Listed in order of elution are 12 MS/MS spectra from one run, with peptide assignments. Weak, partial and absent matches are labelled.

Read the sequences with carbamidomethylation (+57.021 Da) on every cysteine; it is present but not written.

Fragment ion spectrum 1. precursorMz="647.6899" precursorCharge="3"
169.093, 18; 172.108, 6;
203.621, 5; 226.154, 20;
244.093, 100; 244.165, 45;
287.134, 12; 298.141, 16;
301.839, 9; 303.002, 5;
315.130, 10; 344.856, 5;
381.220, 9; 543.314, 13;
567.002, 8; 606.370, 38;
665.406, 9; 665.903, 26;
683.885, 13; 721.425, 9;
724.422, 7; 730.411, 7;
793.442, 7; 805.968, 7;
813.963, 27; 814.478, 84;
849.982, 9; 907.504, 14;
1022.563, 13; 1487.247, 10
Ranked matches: no confident match

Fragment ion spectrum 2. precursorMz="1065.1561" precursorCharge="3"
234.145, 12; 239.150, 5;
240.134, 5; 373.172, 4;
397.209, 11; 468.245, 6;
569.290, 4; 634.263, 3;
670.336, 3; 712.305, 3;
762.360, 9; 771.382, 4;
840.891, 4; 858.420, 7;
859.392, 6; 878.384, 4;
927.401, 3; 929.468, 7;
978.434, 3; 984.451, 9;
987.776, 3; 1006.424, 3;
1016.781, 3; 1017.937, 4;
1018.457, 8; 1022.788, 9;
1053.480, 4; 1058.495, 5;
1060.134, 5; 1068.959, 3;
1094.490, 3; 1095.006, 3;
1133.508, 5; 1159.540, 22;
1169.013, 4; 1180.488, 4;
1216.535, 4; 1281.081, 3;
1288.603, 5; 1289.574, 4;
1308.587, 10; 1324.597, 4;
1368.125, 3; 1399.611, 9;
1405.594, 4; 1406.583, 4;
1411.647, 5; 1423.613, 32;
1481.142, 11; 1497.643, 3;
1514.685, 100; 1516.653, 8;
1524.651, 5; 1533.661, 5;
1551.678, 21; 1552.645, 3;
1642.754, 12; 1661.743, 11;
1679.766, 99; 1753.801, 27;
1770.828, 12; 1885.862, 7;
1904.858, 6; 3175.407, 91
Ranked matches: no peptide assigned

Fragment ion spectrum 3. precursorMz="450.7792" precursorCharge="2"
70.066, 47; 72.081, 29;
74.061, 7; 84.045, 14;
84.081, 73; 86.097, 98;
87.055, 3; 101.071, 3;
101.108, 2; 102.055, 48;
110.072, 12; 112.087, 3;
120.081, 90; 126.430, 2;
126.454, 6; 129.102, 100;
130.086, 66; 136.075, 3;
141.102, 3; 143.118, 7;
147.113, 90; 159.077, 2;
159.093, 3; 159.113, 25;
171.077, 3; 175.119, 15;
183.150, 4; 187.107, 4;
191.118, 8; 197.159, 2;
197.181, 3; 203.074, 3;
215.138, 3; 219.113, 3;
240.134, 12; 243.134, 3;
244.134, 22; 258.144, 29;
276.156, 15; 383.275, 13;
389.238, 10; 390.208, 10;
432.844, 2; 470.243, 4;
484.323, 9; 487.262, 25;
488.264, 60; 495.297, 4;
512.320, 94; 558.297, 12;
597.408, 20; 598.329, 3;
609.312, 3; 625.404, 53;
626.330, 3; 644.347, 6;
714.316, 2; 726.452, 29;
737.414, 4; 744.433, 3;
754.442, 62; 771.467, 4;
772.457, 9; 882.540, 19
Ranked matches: {"RLLELEK": 0.50, "anything else": 0.50}
Peaks accounted for: 147.113 [y1], 276.156 [y2], 389.238 [y3], 383.275 [b3], 512.320 [b4], 625.404 [b5], 754.442 [b6], 129.102 [y1-H2O], 130.086 [y1-NH3], 258.144 [y2-H2O], 726.452 [y6-H2O], 495.297 [b4-NH3], 737.414 [b6-NH3], 484.323 [a4], 597.408 [a5], 215.138 [LE-CO internal], 243.134 [LE internal], 84.045 [immonium E-H2O], 84.081 [immonium K-NH3], 86.097 [immonium L/I], 101.108 [immonium K], 102.055 [immonium E], 112.087 [immonium R-NH3]

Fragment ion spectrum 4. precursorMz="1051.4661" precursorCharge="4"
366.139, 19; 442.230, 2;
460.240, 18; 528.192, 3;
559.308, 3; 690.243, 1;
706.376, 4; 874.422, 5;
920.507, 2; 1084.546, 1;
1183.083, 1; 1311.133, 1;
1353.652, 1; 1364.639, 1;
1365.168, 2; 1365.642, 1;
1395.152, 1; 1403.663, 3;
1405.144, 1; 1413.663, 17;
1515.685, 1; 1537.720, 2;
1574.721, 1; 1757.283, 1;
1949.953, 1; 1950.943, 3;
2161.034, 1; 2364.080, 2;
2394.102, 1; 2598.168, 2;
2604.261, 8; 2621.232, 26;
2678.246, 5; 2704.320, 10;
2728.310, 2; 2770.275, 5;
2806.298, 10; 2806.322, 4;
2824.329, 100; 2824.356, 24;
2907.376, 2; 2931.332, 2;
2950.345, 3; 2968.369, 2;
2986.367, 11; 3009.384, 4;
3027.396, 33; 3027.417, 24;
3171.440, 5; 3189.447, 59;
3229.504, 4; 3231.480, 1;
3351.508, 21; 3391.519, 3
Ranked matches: no reliable match

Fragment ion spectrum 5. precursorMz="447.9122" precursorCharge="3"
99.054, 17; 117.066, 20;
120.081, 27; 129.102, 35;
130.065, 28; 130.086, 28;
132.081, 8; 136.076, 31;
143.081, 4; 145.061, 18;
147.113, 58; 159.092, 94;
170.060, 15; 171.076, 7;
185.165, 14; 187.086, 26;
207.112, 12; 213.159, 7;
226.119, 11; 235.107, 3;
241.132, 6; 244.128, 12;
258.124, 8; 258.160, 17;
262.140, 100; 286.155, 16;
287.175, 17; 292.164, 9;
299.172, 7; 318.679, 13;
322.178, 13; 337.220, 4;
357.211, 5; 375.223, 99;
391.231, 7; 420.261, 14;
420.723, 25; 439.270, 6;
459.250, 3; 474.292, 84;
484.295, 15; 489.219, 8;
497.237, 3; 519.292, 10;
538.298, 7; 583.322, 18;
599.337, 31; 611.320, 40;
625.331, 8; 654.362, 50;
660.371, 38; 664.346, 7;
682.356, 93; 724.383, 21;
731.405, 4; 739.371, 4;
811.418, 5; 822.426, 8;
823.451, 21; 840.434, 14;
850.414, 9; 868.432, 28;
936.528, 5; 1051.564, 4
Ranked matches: not identified

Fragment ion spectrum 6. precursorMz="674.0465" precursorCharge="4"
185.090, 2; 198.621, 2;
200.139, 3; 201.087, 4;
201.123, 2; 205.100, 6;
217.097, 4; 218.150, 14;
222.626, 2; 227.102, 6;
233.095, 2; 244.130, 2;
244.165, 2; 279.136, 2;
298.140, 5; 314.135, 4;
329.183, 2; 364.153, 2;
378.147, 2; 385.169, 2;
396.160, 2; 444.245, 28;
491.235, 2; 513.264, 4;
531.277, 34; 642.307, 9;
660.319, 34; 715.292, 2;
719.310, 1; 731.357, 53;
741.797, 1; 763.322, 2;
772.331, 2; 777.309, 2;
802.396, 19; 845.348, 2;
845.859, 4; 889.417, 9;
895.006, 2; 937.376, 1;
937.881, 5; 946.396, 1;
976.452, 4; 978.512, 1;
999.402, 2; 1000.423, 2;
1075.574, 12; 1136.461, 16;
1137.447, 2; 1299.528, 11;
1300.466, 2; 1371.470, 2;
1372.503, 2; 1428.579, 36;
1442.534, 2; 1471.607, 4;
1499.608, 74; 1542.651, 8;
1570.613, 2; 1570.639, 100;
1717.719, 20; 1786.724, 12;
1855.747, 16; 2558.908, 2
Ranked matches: not identified

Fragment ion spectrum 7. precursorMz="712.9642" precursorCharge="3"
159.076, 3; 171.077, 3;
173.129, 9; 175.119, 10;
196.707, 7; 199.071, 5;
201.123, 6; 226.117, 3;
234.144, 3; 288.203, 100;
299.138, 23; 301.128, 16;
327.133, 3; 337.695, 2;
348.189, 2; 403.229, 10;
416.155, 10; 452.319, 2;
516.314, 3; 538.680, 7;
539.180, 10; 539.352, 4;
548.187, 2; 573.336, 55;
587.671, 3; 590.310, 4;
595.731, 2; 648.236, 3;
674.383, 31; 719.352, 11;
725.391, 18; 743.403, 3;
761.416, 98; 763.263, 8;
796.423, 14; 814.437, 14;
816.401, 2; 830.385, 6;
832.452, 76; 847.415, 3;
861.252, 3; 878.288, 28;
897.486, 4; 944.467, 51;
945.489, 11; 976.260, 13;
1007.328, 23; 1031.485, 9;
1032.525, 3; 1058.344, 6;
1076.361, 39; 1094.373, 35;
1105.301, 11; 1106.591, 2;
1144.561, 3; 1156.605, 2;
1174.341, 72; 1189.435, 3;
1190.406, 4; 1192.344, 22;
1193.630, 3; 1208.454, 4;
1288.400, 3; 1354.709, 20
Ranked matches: unknown
Several fragments fit a peptide of similar m/z: YYQSLKPLLSPQELENSK, charge 3, m/z 713.04; its peaks: 234.144 [y2], 327.133 [b2], 348.189 [y3], 590.310 [y5], 719.352 [y6], 847.415 [y7], 944.467 [y8]

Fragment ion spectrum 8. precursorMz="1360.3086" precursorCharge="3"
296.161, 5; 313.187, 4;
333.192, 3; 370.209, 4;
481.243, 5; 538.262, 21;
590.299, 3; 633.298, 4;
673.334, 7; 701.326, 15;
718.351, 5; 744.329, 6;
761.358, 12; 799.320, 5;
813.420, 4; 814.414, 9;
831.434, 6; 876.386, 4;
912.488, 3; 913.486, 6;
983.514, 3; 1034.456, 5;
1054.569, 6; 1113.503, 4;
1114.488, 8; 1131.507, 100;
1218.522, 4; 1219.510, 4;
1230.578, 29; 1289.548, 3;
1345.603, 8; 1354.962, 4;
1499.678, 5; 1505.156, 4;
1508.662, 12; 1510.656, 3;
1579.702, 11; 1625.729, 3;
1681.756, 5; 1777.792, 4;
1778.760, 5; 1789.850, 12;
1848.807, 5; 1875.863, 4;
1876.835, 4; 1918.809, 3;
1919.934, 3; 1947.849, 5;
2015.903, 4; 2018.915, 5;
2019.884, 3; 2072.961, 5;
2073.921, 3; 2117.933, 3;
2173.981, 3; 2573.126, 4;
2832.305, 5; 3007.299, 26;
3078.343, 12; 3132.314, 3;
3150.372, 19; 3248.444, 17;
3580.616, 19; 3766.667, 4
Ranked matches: no confident match

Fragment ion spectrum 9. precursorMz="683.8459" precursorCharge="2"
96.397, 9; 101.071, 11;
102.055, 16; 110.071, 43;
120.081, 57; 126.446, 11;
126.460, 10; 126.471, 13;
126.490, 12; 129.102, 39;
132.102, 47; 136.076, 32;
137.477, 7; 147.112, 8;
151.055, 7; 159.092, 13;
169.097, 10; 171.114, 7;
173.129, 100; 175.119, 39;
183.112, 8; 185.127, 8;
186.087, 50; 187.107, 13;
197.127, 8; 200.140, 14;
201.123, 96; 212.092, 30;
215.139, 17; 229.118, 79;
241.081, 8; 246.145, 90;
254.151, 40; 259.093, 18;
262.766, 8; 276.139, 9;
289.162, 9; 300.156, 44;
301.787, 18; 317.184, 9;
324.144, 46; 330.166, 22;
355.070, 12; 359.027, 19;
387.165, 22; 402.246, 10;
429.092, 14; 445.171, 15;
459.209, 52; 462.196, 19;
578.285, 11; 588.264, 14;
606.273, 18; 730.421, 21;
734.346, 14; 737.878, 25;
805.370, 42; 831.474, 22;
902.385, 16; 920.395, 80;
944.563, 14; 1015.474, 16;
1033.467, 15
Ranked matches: unknown

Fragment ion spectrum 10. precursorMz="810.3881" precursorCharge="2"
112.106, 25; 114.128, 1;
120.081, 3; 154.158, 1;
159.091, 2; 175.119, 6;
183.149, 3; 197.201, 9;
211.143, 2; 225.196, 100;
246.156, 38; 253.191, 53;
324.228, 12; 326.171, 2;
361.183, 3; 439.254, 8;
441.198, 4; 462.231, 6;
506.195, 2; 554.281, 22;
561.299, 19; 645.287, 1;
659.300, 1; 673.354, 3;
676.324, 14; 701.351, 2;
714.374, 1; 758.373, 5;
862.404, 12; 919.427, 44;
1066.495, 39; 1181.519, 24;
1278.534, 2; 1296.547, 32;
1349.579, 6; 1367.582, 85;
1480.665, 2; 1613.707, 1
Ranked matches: none found

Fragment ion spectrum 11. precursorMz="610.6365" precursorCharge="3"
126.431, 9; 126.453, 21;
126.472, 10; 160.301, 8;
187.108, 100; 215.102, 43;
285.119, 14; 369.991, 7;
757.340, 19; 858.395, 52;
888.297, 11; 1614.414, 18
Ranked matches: not identified

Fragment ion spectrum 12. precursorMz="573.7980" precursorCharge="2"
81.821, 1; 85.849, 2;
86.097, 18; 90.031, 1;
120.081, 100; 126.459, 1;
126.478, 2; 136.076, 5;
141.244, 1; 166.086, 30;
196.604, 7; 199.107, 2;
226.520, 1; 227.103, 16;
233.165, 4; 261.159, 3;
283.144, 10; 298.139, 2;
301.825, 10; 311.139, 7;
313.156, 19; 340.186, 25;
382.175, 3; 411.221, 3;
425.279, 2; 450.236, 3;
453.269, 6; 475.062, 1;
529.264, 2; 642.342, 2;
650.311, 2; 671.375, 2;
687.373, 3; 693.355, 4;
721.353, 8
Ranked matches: no reliable match

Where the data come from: The sample material stems from Sordaria macrospora. The sample: strain: R19027 (wild type); genotype: wild type; genome: PRJNA391581; material: mycelium; time: 7 days; medium: BMM liquid medium; method: trypsin digestion, pH 8. The protein sample was treated with trypsin for digestion.